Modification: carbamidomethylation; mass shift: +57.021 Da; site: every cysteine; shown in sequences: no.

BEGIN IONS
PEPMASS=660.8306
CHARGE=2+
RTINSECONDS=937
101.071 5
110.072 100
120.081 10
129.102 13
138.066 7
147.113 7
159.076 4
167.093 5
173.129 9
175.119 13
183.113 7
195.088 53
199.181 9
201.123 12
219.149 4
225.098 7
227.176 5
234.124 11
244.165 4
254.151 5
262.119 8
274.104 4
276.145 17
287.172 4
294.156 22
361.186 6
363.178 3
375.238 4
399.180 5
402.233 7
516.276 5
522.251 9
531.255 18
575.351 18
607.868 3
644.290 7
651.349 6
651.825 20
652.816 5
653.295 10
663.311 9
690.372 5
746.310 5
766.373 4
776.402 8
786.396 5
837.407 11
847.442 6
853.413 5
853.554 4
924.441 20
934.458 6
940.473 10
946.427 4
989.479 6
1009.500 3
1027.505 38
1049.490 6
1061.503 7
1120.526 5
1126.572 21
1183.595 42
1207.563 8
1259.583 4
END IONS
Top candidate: HGVSSYDTVISR [0.99]
Modified residues: none | Calculated mass: 1319.6470 Da | Error: -0.3 ppm | Explained intensity: 58% | Bonds covered: 8 of 11 | Protein: Low-density lipoprotein receptor (LDLR, P01130) | Location: 460-471 | Residues whose order the peaks leave open: S5-Y6, T8-V9, I10-S11
Peak assignments: 175.119 is y1; 375.238 is y3; 575.351 is y5; 690.372 is y6; 940.473 is y8; 1027.505 is y9; 1126.572 is y10; 1183.595 is y11; 195.088 is b2; 294.156 is b3; 746.310 is b7; 946.427 is b9; 1009.500 is y9-H2O; 276.145 is b3-H2O; 363.178 is b4-H2O; 167.093 is a2; 651.825 is precursor-H2O++; 173.129 is internal TV-CO; 183.113 is internal TV-H2O; 201.123 is internal TV; 110.072 is H immonium

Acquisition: Sample from Homo sapiens. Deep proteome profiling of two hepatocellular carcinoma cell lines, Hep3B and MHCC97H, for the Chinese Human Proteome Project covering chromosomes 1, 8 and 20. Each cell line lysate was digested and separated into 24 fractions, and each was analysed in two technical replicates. Sample details: run type: fraction series; strain: Hep3B; material: cells; health: hepatocellular carcinoma; method: Q Exactive, data-dependent LC-MS/MS; fraction: fraction 24. Dissociation method: HCD.